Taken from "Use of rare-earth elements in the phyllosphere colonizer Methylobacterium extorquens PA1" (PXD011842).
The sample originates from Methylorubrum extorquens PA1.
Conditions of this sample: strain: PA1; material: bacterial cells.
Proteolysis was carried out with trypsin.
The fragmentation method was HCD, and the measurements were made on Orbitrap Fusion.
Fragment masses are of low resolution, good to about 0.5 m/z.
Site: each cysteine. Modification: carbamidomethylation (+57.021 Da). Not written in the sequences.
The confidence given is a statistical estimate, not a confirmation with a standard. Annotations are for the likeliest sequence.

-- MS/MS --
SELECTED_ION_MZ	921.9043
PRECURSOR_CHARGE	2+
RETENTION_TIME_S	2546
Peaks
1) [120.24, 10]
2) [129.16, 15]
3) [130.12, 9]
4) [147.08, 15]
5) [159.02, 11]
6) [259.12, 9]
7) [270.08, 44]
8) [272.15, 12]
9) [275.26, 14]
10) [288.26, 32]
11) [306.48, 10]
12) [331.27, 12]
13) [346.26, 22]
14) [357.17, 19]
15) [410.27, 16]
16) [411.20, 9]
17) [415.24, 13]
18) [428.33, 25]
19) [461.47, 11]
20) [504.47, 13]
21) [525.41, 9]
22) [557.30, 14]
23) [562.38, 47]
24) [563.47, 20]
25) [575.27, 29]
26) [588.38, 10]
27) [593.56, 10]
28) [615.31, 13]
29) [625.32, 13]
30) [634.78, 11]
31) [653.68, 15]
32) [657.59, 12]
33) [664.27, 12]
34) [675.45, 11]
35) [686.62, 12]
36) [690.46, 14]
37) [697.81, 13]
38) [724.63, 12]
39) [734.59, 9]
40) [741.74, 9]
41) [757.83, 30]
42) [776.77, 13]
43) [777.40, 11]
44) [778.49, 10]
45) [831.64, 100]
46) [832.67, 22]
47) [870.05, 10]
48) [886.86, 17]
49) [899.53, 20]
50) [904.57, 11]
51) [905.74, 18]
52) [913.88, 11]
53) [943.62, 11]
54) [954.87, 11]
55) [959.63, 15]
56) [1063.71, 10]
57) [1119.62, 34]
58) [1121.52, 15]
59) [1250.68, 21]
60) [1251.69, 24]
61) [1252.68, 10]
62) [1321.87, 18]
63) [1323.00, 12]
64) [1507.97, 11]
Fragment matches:
120.24	immonium F
147.08	y1
270.08	b3-H2O
275.26	y2
288.26	b3
346.26	y3
562.38	y5
563.47	y5 13C
575.27	b6-H2O
734.59	y7
831.64	y8
832.67	y8 13C
959.63	y9
1119.62	y10
1250.68	y11
Best match: ASEFSAMCQPTASEAQK (confidence 99%)
Elemental formula: C75H119N21O29S2
Theoretical neutral mass: 1841.7924 Da
Precursor mass error: +0.9 ppm
Explained intensity: 40%
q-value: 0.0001
Source protein: Rap1a immunity protein domain-containing protein (KEC54_00480, A0AAX3WMD5)
Position in protein: 29-45
Organism: Methylorubrum extorquens
Precursor neutral mass: 1841.794 Da
Residues whose order the peaks leave open: A1-E3, F4-A6, T11-A12, S13-E14